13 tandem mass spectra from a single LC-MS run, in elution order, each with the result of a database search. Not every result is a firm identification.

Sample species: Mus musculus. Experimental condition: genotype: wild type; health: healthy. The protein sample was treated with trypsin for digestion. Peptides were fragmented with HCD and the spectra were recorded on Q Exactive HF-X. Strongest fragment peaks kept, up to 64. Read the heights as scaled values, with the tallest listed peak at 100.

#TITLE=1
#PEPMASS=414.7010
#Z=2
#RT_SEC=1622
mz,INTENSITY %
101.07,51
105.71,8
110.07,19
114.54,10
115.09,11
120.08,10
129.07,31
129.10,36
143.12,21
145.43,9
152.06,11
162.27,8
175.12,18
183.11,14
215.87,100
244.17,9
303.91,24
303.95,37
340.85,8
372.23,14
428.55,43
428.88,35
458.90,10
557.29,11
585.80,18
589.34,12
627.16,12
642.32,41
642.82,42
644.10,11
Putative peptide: QGWGSHR via the M+1 peak
Est. probability: 25%
Labelled peaks:
- a1, 101.07
- y5, 642.32
- immonium H, 110.07
- y1, 175.12

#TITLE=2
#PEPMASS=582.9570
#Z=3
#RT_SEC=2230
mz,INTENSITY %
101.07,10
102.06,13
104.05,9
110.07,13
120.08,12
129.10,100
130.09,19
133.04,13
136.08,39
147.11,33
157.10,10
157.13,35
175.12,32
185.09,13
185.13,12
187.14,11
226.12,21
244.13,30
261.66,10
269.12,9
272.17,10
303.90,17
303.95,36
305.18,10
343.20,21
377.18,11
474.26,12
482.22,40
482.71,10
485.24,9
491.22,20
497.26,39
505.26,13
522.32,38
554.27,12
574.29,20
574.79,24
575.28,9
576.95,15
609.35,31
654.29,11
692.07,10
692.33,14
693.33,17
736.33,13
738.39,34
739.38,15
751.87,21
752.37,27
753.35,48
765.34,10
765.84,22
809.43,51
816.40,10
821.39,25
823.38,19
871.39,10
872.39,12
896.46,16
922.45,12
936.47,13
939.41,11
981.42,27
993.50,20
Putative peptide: KDPSGPGNPSAESPLHR via the M+1 peak
Est. probability: 99%
Modified residues: none; Bonds covered: 10 of 16; Protein: Hepatocyte nuclear factor 3-alpha (Foxa1, P35582); Protein positions: 291-307
Labelled peaks:
- y7, 809.43
- b8, 753.35
- y9++, 497.26
- y4, 522.32
- y6, 738.39
- y1, 175.12
- y5, 609.35
- b2, 244.13
- y15++ M+1, 752.37
- b2-H2O, 226.12
- y15++, 751.87
- y9, 993.50
- y8, 896.46
- parent-NH3+++, 576.95
- b8-NH3, 736.33
- immonium E, 102.06
- immonium H, 110.07
- y10++, 554.27
- b8++, 377.18
- y5++, 305.18
- y4++, 261.66
- b5, 485.24
- internal PGN, 269.12

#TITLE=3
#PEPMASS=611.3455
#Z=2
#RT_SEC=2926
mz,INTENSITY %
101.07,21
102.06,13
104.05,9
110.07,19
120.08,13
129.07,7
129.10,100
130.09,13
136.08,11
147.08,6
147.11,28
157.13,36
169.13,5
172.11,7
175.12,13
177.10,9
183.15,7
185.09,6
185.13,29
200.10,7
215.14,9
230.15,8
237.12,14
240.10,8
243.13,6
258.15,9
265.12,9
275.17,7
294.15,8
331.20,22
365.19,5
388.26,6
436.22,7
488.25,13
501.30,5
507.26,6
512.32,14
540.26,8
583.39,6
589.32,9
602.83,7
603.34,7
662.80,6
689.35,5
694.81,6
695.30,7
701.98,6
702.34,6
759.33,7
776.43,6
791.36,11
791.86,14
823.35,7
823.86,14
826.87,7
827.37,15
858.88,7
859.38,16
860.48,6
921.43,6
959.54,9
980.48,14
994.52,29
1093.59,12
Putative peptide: KVYDNLTLQK
Est. probability: 99%
Modified residues: none; Error: -0.0 ppm; Bonds covered: 5 of 9; Protein: Keratin, type I cytoskeletal 20 (Krt20, Q9D312); Protein positions: 185-194; Termini: one end was not made by the enzyme
Labelled peaks:
- y1-H2O, 129.10
- y8, 994.52
- y1, 147.11
- immonium Q, 101.07
- b4-H2O, 488.25
- y1-NH3, 130.09
- y9, 1093.59
- immonium Y, 136.08
- y2-NH3, 258.15
- parent-NH3++ M+1, 603.34
- y2, 275.17
- parent-NH3++, 602.83
- y3, 388.26

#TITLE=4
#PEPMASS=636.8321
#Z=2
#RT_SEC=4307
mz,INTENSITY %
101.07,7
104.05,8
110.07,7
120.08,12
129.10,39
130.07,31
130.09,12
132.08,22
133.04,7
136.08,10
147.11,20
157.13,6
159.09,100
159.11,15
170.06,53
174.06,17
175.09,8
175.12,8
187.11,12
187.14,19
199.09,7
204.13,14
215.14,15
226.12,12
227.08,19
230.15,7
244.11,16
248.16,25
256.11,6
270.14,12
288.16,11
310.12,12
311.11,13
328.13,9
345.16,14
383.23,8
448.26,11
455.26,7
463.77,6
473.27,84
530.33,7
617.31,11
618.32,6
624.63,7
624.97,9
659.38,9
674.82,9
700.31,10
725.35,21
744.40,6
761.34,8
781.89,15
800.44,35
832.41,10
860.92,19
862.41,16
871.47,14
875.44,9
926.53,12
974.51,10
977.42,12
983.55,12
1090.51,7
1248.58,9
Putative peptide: AW[Dioxidation]GPGLEGGIVGK
Est. probability: 75%
Labelled peaks:
- immonium W, 159.09
- y1-H2O, 129.10
- y1, 147.11
- y2, 204.13
- y11, 983.55
- y2-NH3, 187.11
- y1-NH3, 130.09
- y10, 926.53
- y7, 659.38
- y6, 530.33
- y10++, 463.77

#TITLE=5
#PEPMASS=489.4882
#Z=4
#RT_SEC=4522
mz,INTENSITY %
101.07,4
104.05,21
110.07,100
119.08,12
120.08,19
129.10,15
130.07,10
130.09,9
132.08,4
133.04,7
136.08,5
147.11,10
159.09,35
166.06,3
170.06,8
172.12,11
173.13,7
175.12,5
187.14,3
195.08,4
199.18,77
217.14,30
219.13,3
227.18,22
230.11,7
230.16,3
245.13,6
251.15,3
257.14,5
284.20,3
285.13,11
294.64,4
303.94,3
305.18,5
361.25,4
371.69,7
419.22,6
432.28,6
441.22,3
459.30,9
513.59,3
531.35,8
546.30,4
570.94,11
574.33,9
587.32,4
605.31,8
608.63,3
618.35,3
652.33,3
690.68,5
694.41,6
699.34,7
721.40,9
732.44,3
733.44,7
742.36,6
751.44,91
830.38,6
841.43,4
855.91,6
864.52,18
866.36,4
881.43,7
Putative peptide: MLGN[Deamidated]GRLEAMC[Carbamidomethyl]FDGVKR
Est. probability: 40%
Labelled peaks:
- a2, 217.14
- immonium M, 104.05
- immonium F, 120.08
- y15+++, 570.94
- y5, 574.33
- y6, 721.40
- y4, 459.30
- immonium C(cam), 133.04
- y7, 881.43
- y15++, 855.91
- b2, 245.13
- y1, 175.12
- y13+++, 513.59
- y4++, 230.16
- y16+++, 608.63
- y7++, 441.22

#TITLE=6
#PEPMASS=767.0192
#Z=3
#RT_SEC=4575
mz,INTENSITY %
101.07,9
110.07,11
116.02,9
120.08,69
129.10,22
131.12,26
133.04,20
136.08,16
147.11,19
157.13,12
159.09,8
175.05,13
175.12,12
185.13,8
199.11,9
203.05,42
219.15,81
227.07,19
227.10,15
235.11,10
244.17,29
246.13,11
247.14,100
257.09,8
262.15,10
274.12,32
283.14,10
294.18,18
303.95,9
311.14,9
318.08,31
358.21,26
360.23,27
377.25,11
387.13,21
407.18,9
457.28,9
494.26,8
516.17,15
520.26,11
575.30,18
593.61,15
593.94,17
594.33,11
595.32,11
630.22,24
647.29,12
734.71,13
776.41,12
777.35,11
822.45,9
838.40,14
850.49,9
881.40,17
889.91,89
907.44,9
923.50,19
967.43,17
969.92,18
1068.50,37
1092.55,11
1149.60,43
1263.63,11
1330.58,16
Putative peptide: FVLC[Carbamidomethyl]PEC[Carbamidomethyl]ENPETDLHVNPK via the M+1 peak
Est. probability: 90%
Modified residues: carbamidomethylation on C4 and carbamidomethylation on C7; Bonds covered: 12 of 18; Protein: Eukaryotic translation initiation factor 5 (Eif5, P59325); Protein positions: 96-114
Labelled peaks:
- b2, 247.14
- y15++, 889.91
- a2, 219.15
- immonium F, 120.08
- y10, 1149.60
- internal LC[Carbamidomethyl], 274.12
- y2, 244.17
- b3, 360.23
- y3, 358.21
- internal PEC[Carbamidomethyl]EN, 630.22
- y1-H2O, 129.10
- internal C[Carbamidomethyl]PE, 387.13
- immonium C(cam), 133.04
- y1, 147.11
- y8, 923.50
- y10++, 575.30
- y16++, 969.92
- y15-NH3++, 881.40
- internal PE, 227.10
- internal LC[Carbamidomethyl]-CO, 246.13
- b4, 520.26
- y5, 594.33
- y11, 1263.63
- immonium H, 110.07
- y4, 457.28
- internal PE-CO, 199.11
- y7, 822.45

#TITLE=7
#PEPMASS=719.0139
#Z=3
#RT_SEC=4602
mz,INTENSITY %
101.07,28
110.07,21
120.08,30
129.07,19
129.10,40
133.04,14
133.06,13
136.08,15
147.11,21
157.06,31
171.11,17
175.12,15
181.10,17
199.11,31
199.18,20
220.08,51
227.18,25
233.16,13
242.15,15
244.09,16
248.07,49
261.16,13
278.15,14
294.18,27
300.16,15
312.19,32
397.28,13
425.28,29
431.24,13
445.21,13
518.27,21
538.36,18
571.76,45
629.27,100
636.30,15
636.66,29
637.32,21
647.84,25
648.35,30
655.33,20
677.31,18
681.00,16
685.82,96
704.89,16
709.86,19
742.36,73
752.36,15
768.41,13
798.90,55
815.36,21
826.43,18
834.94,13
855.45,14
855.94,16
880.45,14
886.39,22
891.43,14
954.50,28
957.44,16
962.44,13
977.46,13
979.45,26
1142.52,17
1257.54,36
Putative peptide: C[Carbamidomethyl]SPTLLLLN[Deamidated]GQAAC[Carbamidomethyl]HSAQGR
Est. probability: 99%
Modified residues: carbamidomethylation on C1, deamidation on N9 and carbamidomethylation on C14; Error: -5.2 ppm; Bonds covered: 14 of 19; Protein: Coatomer subunit epsilon (Cope, O89079); Protein positions: 212-231
Labelled peaks:
- y12++, 629.27
- y13++, 685.82
- y14++, 742.36
- y15++, 798.90
- a2, 220.08
- b2, 248.07
- y11++, 571.76
- y12, 1257.54
- internal PTL, 312.19
- internal PT, 199.11
- y18+++, 636.66
- internal PTLL, 425.28
- immonium Q, 101.07
- y18++, 954.50
- internal PTL-H2O, 294.18
- internal LL, 227.18
- y8, 886.39
- y7, 815.36
- immonium H, 110.07
- y6-H2O, 637.32
- y5, 518.27
- internal LL-CO, 199.18
- y6, 655.33
- internal PTLLL, 538.36
- y13-NH3++, 677.31
- internal PT-H2O, 181.10
- y11, 1142.52
- internal PT-CO, 171.11
- y9, 957.44
- y1, 175.12
- y16++, 855.45
- a1, 133.04
- y4, 431.24

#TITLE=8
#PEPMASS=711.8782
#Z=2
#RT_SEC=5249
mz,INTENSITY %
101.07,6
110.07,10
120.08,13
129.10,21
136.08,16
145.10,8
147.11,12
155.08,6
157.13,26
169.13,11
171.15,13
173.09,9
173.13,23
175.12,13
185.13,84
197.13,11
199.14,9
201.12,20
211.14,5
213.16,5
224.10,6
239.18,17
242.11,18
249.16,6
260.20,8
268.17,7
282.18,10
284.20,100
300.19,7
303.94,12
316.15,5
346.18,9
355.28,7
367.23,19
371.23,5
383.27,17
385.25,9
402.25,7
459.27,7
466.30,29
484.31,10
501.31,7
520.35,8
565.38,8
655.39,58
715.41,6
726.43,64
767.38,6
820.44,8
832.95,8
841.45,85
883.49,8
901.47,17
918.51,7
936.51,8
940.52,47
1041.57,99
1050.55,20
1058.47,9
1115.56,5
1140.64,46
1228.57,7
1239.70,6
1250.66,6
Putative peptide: ATSLNSN[Deamidated]DVFILK
Est. probability: 80%
Other candidates: ATSLN[Deamidated]SNDVFILK - 5%
Protein: Villin-1 (Vil1, Q62468); Protein positions: 537-549
Labelled peaks, assuming the first:
- y1-H2O, 129.10
- y9, 1050.55
- b3-H2O, 242.11
- immonium F, 120.08
- y1, 147.11
- b2, 173.09
- y2, 260.20
- y4, 520.35
- a2, 145.10
- y8, 936.51
- y8-H2O, 918.51
- b2-H2O, 155.08
- y11, 1250.66

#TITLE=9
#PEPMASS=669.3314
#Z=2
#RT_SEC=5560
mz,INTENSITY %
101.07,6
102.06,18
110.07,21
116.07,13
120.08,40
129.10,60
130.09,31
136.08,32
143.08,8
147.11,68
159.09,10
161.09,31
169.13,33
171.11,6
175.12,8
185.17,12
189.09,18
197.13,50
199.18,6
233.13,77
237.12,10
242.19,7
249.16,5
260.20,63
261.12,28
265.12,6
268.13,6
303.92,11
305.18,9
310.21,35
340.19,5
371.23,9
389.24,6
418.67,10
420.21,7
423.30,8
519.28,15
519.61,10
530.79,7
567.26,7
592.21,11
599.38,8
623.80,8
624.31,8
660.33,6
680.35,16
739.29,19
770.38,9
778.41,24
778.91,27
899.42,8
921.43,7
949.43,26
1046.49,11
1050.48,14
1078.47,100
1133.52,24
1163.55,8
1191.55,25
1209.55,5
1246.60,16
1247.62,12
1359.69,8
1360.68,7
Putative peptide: C[Pyro-carbamidomethyl]YERFPLELK
Est. probability: 70%
Labelled peaks:
- b8, 1078.47
- y1, 147.11
- y2, 260.20
- y1-H2O, 129.10
- immonium F, 120.08
- immonium Y, 136.08
- y1-NH3, 130.09
- b7, 949.43
- b9, 1191.55
- b5, 739.29
- immonium E, 102.06
- a8, 1050.48
- b4, 592.21
- b6++, 418.67
- y3-H2O, 371.23
- y5, 599.38
- a9, 1163.55
- y2-H2O, 242.19
- a7, 921.43
- parent-H2O++, 660.33
- y3, 389.24
- internal PLE, 340.19

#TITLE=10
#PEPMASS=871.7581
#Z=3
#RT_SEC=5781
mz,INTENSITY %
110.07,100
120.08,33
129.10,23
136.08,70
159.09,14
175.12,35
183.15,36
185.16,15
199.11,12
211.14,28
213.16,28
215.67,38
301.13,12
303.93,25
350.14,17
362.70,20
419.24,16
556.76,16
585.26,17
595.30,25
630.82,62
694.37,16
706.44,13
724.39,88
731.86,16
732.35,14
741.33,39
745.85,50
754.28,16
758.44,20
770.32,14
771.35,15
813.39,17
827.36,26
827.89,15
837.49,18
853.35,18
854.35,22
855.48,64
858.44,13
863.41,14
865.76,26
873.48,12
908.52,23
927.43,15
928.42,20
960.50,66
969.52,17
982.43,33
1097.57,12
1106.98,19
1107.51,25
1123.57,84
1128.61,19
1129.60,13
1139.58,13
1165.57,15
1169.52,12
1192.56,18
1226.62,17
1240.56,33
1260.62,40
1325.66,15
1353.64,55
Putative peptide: C[Carbamidomethyl]DRN[Ammonia-loss]LVWNAGALHYSDEVEIIR
Est. probability: 70%
Labelled peaks:
- immonium H, 110.07
- y9, 1123.57
- immonium Y, 136.08
- y8, 960.50
- y10++, 630.82
- b12, 1353.64
- b13++, 745.85
- y10, 1260.62
- b6, 741.33
- y1, 175.12
- b11, 1240.56
- internal LV, 213.16
- parent-H2O+++, 865.76
- b16++, 928.42
- y6, 758.44
- b19++, 1106.98
- b10++, 585.26
- b9++, 556.76
- b7, 927.43
- internal LV-CO, 185.16
- immonium W, 159.09
- b10, 1169.52
- internal WN, 301.13
- y7, 873.48

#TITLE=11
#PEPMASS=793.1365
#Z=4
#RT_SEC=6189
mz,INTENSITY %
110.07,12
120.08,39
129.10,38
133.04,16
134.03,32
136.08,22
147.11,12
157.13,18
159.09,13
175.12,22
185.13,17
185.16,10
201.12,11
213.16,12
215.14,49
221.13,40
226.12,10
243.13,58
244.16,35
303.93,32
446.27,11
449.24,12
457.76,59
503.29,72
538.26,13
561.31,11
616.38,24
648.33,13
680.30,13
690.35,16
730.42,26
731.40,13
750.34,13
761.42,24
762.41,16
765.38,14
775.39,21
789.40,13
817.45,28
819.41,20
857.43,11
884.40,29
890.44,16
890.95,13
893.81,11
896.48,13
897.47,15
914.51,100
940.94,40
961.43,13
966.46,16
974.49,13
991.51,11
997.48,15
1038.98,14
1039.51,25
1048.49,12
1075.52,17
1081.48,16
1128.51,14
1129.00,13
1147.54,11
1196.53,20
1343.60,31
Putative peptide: SKNYEFMWNPHLGYILTC[Carbamidomethyl]PSNLGTGLR via the M+1 peak
Est. probability: 35%
Labelled peaks:
- y9, 914.51
- y5, 503.29
- y9++, 457.76
- internal LT, 215.14
- b15++, 940.94
- immonium F, 120.08
- b14++, 884.40
- y8, 817.45
- y7, 730.42
- b17-NH3++, 1039.51
- y6, 616.38
- immonium Y, 136.08
- y1, 175.12
- immonium C(cam), 133.04
- b16++, 997.48
- y9-NH3, 897.47
- immonium W, 159.09
- y9-NH3++, 449.24
- immonium H, 110.07
- y4, 446.27

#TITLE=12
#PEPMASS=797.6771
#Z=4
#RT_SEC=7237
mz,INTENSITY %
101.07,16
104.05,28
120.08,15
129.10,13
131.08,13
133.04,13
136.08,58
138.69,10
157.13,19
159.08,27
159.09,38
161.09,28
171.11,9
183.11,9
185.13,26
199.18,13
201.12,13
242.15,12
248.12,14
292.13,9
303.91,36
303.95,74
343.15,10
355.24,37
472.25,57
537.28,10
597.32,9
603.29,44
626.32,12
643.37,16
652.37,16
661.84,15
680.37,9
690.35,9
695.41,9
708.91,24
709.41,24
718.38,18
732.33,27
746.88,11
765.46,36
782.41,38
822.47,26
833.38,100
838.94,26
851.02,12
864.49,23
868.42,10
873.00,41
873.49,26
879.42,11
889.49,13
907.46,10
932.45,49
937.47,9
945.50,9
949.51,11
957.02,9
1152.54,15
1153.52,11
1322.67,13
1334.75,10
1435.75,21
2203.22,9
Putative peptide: LLQLPDKHSVTALLNTWAQSIHQAC[Carbamidomethyl]LSAA via the M+1 peak
Est. probability: 85%
Modified residues: carbamidomethylation on C25; Bonds covered: 9 of 28; Protein: Mediator of RNA polymerase II transcription subunit 15 (Med15, Q924H2); Protein positions: 761-789
Labelled peaks:
- b16++, 873.00
- immonium W, 159.09
- b3, 355.24
- b14++, 765.46
- y2, 161.09
- b15++, 822.47
- b13++, 708.91
- b16-NH3++, 864.49
- b12++, 652.37
- immonium Q, 101.07
- b12-H2O++, 643.37
- y3, 248.12
- a2, 199.18
- b24+++, 889.49
- immonium C(cam), 133.04

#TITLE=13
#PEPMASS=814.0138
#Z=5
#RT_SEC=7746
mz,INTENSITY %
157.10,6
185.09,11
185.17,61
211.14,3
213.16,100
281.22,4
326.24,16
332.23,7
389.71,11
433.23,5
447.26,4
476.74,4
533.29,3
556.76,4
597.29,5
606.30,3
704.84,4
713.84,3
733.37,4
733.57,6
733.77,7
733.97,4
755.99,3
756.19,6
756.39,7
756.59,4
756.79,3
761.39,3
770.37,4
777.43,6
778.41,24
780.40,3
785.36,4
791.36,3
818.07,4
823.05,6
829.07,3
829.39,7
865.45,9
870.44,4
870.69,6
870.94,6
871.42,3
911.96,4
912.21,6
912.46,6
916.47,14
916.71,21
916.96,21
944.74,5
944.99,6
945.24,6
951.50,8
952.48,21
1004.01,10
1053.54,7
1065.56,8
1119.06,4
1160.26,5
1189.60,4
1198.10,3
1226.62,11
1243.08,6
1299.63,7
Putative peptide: DDTIYLTHKLAVVN[Deamidated]GAMVSTPHYSSGLLIEKNDAYTK
Est. probability: 25%
Other candidates: DDTIYLTHKLAVVNGAMVSTPHYSSGLLIEKN[Deamidated]DAYTK - 10%; HGPIQVEFVSADLEEDIISRIFRIYNASRPQDGHR via the M+1 peak - 5%
Labelled peaks, assuming the first:
- y19-H2O++, 1053.54
- b24-NH3++, 1299.63
- y5, 597.29
- y14-NH3++, 761.39